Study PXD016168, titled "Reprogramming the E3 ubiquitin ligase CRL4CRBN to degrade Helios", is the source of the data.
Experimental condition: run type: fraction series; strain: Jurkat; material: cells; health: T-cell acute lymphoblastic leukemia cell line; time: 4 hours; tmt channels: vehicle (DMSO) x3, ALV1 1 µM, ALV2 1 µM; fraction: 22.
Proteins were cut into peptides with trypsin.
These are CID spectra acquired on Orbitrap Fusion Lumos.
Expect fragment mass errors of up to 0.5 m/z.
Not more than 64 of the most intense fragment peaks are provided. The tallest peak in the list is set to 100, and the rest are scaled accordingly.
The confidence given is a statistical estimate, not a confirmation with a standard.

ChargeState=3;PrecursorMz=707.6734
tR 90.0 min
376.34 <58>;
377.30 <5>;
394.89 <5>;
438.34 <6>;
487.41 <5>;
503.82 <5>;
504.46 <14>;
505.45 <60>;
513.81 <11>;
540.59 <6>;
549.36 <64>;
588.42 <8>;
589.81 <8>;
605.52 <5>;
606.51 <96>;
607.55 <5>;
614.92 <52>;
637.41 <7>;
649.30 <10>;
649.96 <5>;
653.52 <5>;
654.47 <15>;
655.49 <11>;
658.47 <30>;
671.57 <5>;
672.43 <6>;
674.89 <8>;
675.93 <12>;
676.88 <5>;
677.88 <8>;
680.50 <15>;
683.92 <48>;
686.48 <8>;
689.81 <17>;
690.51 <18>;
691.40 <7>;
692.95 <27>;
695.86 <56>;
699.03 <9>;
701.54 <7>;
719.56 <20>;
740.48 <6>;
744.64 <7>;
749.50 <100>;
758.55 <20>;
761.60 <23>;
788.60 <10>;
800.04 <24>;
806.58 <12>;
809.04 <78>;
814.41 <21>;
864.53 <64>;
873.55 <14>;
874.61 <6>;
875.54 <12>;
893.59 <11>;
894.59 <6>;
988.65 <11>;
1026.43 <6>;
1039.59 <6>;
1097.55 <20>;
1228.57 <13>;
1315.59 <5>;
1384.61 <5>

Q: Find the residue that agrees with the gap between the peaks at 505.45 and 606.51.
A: The match is threonine (T): gap 101.06, residue mass 101.05.

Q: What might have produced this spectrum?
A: [TMT6plex]-M[Oxidation]YC[Carbamidomethyl]NPDAMSSLTEK[TMT6plex] - confident

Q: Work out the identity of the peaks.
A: 376.34 (y1+); 377.30 (b1+); 487.41 (y2-H2O+); 503.82 (y7-H2O++); 505.45 (y2+); 513.81 (b6++); 549.36 (b7++); 588.42 (y3-H2O+); 606.51 (y3+); 607.55 (y3+ isotope); 614.92 (b8++); 649.30 (b9-H2O++); 654.47 (y10++); 658.47 (b9++); 672.43 (a3+); 692.95 (b10-H2O++); 701.54 (y4-H2O+); 719.56 (y4+); 749.50 (b11-H2O++); 758.55 (b11++); 788.60 (y5-H2O+); 800.04 (b12-H2O++); 806.58 (y5+); 809.04 (b12++); 814.41 (b4+); 875.54 (y6-H2O+); 893.59 (y6+); 894.59 (y6+ isotope); 1026.43 (b6+); 1097.55 (b7+); 1228.57 (b8+); 1315.59 (b9+); 1384.61 (b10-H2O+)

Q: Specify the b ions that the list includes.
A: b1, b4, b6, b7, b8, b9, b11 and b12.

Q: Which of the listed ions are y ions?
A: y1, y2, y3, y4, y5, y6 and y10.